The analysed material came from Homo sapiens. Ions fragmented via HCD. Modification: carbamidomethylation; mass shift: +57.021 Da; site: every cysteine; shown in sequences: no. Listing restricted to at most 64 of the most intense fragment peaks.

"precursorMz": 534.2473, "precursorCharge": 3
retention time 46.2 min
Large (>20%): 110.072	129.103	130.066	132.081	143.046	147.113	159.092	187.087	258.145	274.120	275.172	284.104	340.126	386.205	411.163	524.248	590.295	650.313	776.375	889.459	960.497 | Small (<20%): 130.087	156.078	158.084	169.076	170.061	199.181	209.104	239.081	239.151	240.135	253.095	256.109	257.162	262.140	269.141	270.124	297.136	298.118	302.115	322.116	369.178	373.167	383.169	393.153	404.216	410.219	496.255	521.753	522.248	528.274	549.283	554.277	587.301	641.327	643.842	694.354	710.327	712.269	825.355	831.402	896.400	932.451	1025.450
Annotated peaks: {"y_1": 147.113, "y_2": 275.172, "y_3": 404.216, "y_4": 590.295, "y_5": 776.375, "y_6": 889.459, "y_7": 960.497, "y_8^2": 549.283, "y_10^2": 650.313, "b_2": 302.115, "b_6": 712.269, "b_7": 825.355, "y_1-H2O": 129.103, "y_1-NH3": 130.087, "y_2-H2O": 257.162, "y_2-NH3": 258.145, "y_3-H2O": 386.205, "b_2-H2O": 284.104, "a_2": 274.120, "internal-HA": 209.104, "internal-DH": 253.095, "internal-SDH-H2O": 322.116, "internal-SDH": 340.126, "internal-WW": 373.167, "internal-SDHA": 411.163, "Imm-H": 110.072, "Imm-W": 159.092}
Peptide call: DWSDHAIWWEQK (prob. 99%)
Modified residues: none | Elemental formula: C75H97N19O21 | Calculated mass: 1599.7106 Da | Precursor error: +5.9 ppm | Matched intensity: 61% | Protein match: Fermitin family homolog 3 (FERMT3, Q86UX7) | Protein's organism: Homo sapiens | Observed mass: 1599.720 Da | Residues the ladder does not order: D1-W2, S3-D4